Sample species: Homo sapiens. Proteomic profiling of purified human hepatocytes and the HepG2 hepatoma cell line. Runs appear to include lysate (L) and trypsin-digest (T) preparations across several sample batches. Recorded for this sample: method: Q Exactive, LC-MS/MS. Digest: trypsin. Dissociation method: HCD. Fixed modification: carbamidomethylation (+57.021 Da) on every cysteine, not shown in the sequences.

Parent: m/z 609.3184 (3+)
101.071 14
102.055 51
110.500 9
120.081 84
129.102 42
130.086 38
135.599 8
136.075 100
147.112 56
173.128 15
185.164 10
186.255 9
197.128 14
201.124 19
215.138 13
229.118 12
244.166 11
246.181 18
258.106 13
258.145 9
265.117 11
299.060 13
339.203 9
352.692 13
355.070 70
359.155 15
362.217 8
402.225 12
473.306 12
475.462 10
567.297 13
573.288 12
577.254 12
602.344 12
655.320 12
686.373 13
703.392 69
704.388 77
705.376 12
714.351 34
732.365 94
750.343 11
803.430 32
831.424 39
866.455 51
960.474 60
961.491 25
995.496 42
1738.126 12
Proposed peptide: ELREGFVEYTEQVVK
Certainty: 0.99
Molecular formula: C82H128N20O27 | Precursor mass error: +4.2 ppm | From protein: Ran-binding protein 6 (RANBP6, O60518) | Precursor neutral mass: 1824.933 Da | Order not fixed by the main ion series: E1-R3, E4-F6
Labelled peaks:
| m/z | ion |
|---|---|
| 101.071 | immonium Q |
| 102.055 | a1 |
| 120.081 | immonium F |
| 129.102 | y1-H2O |
| 130.086 | y1-NH3 |
| 136.075 | immonium Y |
| 147.112 | y1 |
| 173.128 | y3++ |
| 201.124 | internal-VE-CO |
| 215.138 | a2 |
| 229.118 | internal-VE |
| 246.181 | y2 |
| 258.106 | internal-EQ |
| 265.117 | internal-YT |
| 359.155 | internal-TEQ |
| 473.306 | y4 |
| 602.344 | y5 |
| 686.373 | y6-NH3 |
| 703.392 | y6 |
| 714.351 | y12++ |
| 732.365 | b6 |
| 803.430 | a7 |
| 831.424 | b7 |
| 866.455 | y7 |
| 960.474 | b8 |
| 995.496 | y8 |